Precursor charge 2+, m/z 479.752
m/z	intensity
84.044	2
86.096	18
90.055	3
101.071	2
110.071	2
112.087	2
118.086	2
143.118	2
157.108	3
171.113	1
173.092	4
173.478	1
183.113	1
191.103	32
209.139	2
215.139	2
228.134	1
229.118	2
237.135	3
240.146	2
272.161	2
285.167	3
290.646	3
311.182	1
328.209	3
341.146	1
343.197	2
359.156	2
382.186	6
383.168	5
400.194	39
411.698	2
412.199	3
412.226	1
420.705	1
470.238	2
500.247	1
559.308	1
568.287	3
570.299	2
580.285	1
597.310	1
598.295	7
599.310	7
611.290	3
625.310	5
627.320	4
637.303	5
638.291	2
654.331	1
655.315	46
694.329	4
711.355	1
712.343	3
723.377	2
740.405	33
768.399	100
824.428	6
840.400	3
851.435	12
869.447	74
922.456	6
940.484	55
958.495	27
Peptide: RQDPTGLTA (99%)
Mods: none
Formula: C39H67N13O15
Theoretical neutral mass: 957.4880 Da
Share of listed intensity explained: 76%
Bonds covered: 6 of 8
Measured neutral mass: 957.489 Da
Order taken from the database: R1-Q2, P4-T5
Peak identities: 84.044 -> Q-NH3 immonium; 86.096 -> L/I immonium; 90.055 -> y1+; 101.071 -> Q immonium; 112.087 -> R-NH3 immonium; 143.118 -> int. GL-CO; 171.113 -> int. GL; 173.092 -> y2-H2O+; 191.103 -> y2+; 215.139 -> int. LT; 272.161 -> int. TGL; 285.167 -> b2+; 290.646 -> b5-H2O++; 341.146 -> int. QDP; 343.197 -> y4-H2O+; 382.186 -> b3-H2O+; 383.168 -> b3-NH3+; 400.194 -> b3+; 559.308 -> y6+; 570.299 -> a5+; 580.285 -> b5-H2O+; 598.295 -> b5+; 627.320 -> a6+; 637.303 -> b6-H2O+; 638.291 -> b6-NH3+; 655.315 -> b6+; 740.405 -> a7+; 768.399 -> b7+; 851.435 -> b8-H2O+; 869.447 -> b8+; 958.495 -> precursor+

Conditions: Sample from Homo sapiens. Sample details: run type: fraction series; strain: SK-N-MC expressing HLA-A*02:01; material: cells; health: Ewing sarcoma; treatment: untreated; extract: HLA class I peptides (bb7.2 immunoprecipitation); fraction: 10. The peptides were measured without protease digestion. Data acquired on Orbitrap Fusion.